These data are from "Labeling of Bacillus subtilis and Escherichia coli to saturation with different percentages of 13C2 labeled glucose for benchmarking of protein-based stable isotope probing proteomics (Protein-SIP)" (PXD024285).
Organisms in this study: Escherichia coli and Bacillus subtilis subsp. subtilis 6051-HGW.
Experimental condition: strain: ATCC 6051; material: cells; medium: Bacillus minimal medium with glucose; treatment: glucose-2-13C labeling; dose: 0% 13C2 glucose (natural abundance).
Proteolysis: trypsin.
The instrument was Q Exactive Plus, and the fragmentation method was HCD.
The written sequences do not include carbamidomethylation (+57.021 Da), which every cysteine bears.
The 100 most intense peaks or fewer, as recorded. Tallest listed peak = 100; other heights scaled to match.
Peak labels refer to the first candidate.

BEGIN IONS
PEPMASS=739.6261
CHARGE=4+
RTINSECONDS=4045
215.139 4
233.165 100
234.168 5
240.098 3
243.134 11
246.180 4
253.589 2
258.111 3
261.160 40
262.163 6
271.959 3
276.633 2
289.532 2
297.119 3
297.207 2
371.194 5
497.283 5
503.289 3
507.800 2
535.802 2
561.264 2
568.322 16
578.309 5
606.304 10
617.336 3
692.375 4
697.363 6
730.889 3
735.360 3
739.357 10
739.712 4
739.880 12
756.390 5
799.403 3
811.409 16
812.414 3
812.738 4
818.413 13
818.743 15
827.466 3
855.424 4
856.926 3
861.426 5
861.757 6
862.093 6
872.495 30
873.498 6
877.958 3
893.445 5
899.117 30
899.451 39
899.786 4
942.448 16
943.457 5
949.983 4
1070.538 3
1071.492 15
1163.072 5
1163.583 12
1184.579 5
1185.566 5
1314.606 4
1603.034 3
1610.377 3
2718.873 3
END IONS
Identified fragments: 246.180 y2 +VK; 497.283 y5 +GGH; 568.322 y6 +A; 697.363 y7 +E; 811.409 y8 +N; 942.448 y9 +M; 1071.492 y10 +E; 1184.579 y11 +I; 799.403 y15(2+); 856.926 y16(2+) +D; 1070.538 y20(2+); 1163.072 y22(2+) +GQ; 818.413 y23(3+) +Q; 861.426 y24(3+) +E; 899.117 y25(3+) +I; 261.160 b2 +FI; 503.289 b4 +IE; 877.958 b16-NH3(2+); 233.165 a2; 735.360 parent-NH3(4+); 215.139 IE-CO internal; 240.098 EQ-H2O internal; 243.134 IE internal; 258.111 EQ internal; 371.194 IEQ internal; 234.168 a2 iso1; 262.163 b2 iso1; 812.414 y8 iso1; 818.743 y23(3+) iso1; 861.757 y24(3+) iso1; 862.093 y24(3+) iso2; 899.451 y25(3+) iso1; 899.786 y25(3+) iso2; 943.457 y9 iso1; 1163.583 y22(2+) iso1
Suggested sequence: FIIEQGQEIGKDGKVEIEMNEAGGHVK
ID confidence: firm, 99%
Error: -1.9 ppm
Matched intensity: 73%
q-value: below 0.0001
Protein match: Uncharacterized isomerase YfhB (yfhB, O31570)
Species: Bacillus subtilis